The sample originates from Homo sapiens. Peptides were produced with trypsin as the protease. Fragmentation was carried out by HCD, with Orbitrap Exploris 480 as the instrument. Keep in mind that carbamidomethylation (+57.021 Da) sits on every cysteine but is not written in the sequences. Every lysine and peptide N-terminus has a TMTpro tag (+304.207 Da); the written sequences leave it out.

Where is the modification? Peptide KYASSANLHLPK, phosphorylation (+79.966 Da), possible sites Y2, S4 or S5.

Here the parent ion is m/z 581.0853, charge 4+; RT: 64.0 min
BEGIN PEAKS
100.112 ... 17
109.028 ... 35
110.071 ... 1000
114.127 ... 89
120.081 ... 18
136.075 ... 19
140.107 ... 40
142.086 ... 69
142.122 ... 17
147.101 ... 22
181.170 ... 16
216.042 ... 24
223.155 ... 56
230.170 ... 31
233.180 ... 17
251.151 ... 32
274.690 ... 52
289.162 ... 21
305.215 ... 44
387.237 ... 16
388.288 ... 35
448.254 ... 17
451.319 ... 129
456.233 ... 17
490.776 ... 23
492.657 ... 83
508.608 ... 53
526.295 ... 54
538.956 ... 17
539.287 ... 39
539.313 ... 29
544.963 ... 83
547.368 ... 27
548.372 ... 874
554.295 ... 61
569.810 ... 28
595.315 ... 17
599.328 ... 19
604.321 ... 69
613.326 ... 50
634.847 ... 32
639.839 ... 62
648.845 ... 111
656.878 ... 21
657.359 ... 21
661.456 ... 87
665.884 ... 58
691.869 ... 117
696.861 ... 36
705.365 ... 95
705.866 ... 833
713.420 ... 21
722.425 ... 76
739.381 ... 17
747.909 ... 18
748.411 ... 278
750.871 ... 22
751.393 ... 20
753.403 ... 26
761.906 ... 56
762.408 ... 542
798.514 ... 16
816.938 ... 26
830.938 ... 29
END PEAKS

Compatible with b2++ at 490.776 and b3++ at 526.295: Y2. Not compatible: S4. The ion evidence from b2++ at 490.776, b3++ at 526.295 and b4++ at 569.810 matches a modified Y2 and not a modification on S5. The modification is assigned to Y2: KY[Phospho]ASSANLHLPK.

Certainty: high
Peaks accounted for: imm(H) = 110.071; imm(Y) = 136.075; imm(Y(ph)) = 216.042; int(LH-CO) = 223.155; int(LH) = 251.151; y2++ = 274.690; cleaved tag = 305.215; y1+ = 451.319; b2++ = 490.776; b3++ = 526.295; y2+ = 548.372; b9+++ = 554.295; b4++ = 569.810; b5-H2O++ = 604.321; b5++ = 613.326; b6-H2O++ = 639.839; b6++ = 648.845; y3+ = 661.456; b7-H2O++ = 696.861; b7++ = 705.866; b8-H2O++ = 753.403; b8++ = 762.408; y4+ = 798.514; b9++ = 830.938